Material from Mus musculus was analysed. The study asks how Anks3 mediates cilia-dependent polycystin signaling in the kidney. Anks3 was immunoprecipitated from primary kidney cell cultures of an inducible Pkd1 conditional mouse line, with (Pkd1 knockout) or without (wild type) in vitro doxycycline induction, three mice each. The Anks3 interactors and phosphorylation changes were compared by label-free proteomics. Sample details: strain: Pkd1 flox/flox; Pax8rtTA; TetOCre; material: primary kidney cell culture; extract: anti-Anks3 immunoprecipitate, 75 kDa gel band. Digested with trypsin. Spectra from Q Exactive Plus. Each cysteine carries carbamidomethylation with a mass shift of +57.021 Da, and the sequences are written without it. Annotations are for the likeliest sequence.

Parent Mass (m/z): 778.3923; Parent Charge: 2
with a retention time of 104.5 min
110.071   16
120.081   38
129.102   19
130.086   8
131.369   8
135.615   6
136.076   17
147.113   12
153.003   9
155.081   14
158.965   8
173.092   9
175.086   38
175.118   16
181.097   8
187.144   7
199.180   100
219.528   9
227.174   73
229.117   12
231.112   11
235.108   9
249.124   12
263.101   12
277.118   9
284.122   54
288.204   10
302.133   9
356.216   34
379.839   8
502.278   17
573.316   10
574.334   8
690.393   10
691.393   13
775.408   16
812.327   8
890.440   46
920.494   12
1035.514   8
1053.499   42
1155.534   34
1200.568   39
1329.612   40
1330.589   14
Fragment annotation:
110.07 → immonium H
120.08 → immonium F
129.10 → y1-H2O
130.09 → y1-NH3
136.08 → immonium Y
147.11 → y1
155.08 → internal TA-H2O
173.09 → internal TA
199.18 → a2
227.17 → b2
249.12 → internal EF-CO
277.12 → internal EF
356.22 → b3
502.28 → y4
573.32 → y5
775.41 → y7
890.44 → y8
1053.50 → y9
1200.57 → y10
1329.61 → y11
Possible sequences:
- LLEFYDTTAHFAK - confident, 99%
Chemical formula: C74H106N16O21
Theoretical neutral mass: 1554.7718 Da
Cleavages seen: 8 of 12
Source protein: Conserved oligomeric Golgi complex subunit 7 (Cog7, Q3UM29)
Stretches of unproven order: H10-A12